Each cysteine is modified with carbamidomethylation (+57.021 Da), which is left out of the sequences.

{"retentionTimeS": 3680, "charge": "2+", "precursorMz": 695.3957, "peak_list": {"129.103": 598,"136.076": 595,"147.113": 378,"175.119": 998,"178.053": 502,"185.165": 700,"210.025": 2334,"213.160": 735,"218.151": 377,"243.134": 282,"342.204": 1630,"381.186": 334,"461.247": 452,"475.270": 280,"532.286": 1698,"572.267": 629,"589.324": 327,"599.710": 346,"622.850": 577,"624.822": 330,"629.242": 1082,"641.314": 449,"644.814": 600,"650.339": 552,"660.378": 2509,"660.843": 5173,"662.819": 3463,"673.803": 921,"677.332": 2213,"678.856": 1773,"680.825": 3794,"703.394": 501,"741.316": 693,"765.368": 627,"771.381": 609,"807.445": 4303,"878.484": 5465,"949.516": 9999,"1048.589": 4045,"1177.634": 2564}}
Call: VLEVAAFKATANR, high
PTMs: none
Mass error: -0.5 ppm
Bond coverage: 9 of 12
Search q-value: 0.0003
Source protein: Uncharacterized protein (CHLRE_12g509750v5, A8IKI9)
Order not fixed by the main ion series: V1-L2, T10-N12
Annotated peaks: y9 = 949.516, y8 = 878.484, y7 = 807.445, y10 = 1048.589, y11 = 1177.634, y6 = 660.378, y5 = 532.286, b3 = 342.204, y1 = 175.119, b2 = 213.160, a2 = 185.165, y4 = 461.247, y11(2+) = 589.324, int(LE) = 243.134, y9(2+) = 475.270

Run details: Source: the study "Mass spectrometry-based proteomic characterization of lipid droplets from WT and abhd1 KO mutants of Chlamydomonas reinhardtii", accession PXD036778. This sample is of Chlamydomonas reinhardtii origin. The sample: material: isolated lipid droplets; treatment: nitrogen starvation; genotype: abhd1-1 knockout. Protease: trypsin. Mass spectrometer used: Q Exactive HF.